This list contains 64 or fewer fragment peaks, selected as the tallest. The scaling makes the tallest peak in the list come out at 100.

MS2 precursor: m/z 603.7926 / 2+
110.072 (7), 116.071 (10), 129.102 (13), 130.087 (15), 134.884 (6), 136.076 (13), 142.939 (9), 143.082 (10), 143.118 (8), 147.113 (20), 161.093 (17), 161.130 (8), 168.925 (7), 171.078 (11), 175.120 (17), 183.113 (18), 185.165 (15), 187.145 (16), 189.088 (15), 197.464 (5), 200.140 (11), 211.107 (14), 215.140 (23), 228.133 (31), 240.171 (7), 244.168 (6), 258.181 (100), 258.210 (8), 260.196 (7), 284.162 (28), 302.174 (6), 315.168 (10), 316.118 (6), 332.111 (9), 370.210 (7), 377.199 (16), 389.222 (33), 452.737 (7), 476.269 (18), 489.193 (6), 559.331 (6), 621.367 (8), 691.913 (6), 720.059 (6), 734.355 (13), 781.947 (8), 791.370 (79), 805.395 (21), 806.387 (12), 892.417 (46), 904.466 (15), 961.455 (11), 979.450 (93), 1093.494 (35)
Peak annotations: 175.120 = y1, 377.199 = y3, 476.269 = y4, 734.355 = y6, 791.370 = y7, 892.417 = y8, 979.450 = y9, 1093.494 = y10, 228.133 = b2, 315.168 = b3, 961.455 = y9-H2O, 211.107 = b2-NH3, 200.140 = a2, 161.093 = int(ST-CO), 171.078 = int(ST-H2O), 189.088 = int(ST)
Putative IDs:
  INSTGEEVAMR	0.99
Mods: none | Error: -0.3 ppm | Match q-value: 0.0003 | Species: Homo sapiens

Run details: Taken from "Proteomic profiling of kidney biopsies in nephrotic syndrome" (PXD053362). Source species: Homo sapiens. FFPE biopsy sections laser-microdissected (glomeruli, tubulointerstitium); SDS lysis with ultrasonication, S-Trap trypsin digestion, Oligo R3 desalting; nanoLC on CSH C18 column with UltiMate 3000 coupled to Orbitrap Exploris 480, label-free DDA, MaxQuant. Proteins were subjected to digestion with trypsin. Setup: Orbitrap Exploris 480, HCD.